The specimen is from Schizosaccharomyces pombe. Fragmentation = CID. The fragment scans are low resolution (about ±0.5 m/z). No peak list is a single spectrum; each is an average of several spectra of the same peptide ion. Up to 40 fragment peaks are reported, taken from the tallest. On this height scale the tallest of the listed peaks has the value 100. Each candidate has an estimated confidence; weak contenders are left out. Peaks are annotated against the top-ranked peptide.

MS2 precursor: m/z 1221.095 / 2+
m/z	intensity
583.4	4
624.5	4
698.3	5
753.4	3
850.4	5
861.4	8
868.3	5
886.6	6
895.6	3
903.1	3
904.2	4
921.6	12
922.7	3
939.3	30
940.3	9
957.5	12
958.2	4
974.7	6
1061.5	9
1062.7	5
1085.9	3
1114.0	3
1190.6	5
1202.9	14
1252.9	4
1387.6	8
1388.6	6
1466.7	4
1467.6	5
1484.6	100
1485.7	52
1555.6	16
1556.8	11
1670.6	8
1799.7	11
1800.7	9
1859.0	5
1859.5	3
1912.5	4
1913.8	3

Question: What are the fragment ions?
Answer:
y5	583.4
b7-H2O	624.5
y6	698.3
b8-H2O	753.4
y7	861.4
b9-H2O	868.3
b9	886.6
b10-H2O	939.3
b10-H2O iso1	940.3
b10	957.5
y9	1061.5
y9 iso1	1062.7
y12	1387.6
y12 iso1	1388.6
y13-H2O	1466.7
y13	1484.6
y13 iso1	1485.7
y14	1555.6
y15	1670.6
y16	1799.7
y16 iso1	1800.7
b18	1859.0

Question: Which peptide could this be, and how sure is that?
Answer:
- LGTGSLIEDAPPTQSIYDFSSSR, 99%

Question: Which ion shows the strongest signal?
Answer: m/z 1484.6 is labelled y13, which refers to the last 13 residues (PPTQSIYDFSSSR), charge 1+.